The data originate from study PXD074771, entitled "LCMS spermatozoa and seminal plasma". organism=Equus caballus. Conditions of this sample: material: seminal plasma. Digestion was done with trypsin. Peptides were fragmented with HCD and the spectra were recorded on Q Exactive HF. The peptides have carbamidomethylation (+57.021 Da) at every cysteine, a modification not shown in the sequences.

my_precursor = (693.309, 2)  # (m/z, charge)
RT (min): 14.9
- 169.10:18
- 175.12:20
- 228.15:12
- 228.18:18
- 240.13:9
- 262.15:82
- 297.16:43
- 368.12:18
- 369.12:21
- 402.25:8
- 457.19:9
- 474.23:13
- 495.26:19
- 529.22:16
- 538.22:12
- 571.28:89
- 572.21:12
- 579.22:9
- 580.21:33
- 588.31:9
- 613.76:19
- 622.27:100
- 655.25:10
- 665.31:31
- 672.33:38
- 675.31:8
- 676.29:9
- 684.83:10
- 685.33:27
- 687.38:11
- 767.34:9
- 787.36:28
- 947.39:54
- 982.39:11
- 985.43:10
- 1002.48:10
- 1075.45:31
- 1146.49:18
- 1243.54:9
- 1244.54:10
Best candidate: AAPAQCDTPPDSR
Certainty: confident
Formula: C55H88N18O22S
Calculated mass: 1384.6041 Da
Measured neutral mass: 1384.603 Da
Assigned peaks:
- 175.12: y_1+
- 262.15: y_2+
- 474.23: y_4+
- 571.28: y_5+
- 672.33: y_6+
- 787.36: y_7+
- 947.39: y_8+
- 1075.45: y_9+
- 538.22: y_9++
- 1146.49: y_10+
- 1243.54: y_11+
- 622.27: y_11++
- 240.13: b_3+
- 529.22: y_9-H2O++
- 613.76: y_11-NH3++
- 169.10: internal AP
- 297.16: internal PAQ
- 457.19: internal PAQC
- 1244.54: y_11+ isotope